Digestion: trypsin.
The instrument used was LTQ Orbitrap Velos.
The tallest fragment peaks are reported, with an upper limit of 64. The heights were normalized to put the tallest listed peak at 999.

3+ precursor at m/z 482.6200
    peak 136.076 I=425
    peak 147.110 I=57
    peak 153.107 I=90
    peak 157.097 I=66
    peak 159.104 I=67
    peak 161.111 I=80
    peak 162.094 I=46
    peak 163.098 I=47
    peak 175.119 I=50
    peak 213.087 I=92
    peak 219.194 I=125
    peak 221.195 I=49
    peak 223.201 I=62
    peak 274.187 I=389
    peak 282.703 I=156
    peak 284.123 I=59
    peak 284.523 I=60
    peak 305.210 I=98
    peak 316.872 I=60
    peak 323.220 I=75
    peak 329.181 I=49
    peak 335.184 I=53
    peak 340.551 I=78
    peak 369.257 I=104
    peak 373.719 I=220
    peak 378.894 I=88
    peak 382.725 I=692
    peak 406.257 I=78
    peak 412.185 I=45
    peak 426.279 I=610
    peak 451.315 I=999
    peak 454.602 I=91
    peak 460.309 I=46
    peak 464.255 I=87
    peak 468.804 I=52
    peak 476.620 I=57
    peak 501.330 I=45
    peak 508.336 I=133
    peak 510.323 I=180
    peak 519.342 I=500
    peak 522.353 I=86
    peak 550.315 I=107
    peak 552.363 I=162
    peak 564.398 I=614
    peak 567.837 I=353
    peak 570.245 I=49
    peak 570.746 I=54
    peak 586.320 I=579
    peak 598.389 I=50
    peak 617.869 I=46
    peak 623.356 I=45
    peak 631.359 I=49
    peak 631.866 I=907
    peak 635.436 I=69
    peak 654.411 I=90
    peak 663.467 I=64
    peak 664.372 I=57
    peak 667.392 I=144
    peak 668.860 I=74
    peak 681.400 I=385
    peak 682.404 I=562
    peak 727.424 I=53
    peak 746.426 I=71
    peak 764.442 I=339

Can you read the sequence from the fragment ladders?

Precursor: m/z 482.6200; charge: 3+; neutral mass: 1444.838 Da.

y series from the C-terminal end, starting value H2O + H+ (19.018):
y1 451.315: +432.297 = K(+304.21)
y2 552.363: +101.048 = T
y3 667.392: +115.029 = a mass that would fit D
y4 764.442: +97.050 = P
The whole peptide (MH+) lies 681.40 above the last y ion, matching an unresolved gap

Series: b; read from: N-terminus; start: a proton (1.007):
b1 406.257: +405.250 = T with the terminal +304.21
b2 519.342: +113.085 = L/I
b3 682.404: +163.062 = Y

Result: [+304.2054]-TLYP(115.029 Da)TK[+304.2054], incomplete where a mass is shown. I and L are not distinguished.

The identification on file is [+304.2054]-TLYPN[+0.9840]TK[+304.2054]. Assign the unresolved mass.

N[+0.9840] accounts for the 115.029 gap (calc. 115.027).
Calculated mass 1444.839 Da; observed 1444.838 Da.

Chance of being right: 99%
Assigned peaks: 451.315 is y1; 552.363 is y2; 667.392 is y3; 764.442 is y4; 382.725 is y4++; 464.255 is y5++; 406.257 is b1; 519.342 is b2; 682.404 is b3; 746.426 is y4-H2O; 373.719 is y4-H2O++; 501.330 is b2-H2O; 654.411 is a3; 136.076 is imm Y; 305.210 is tag ion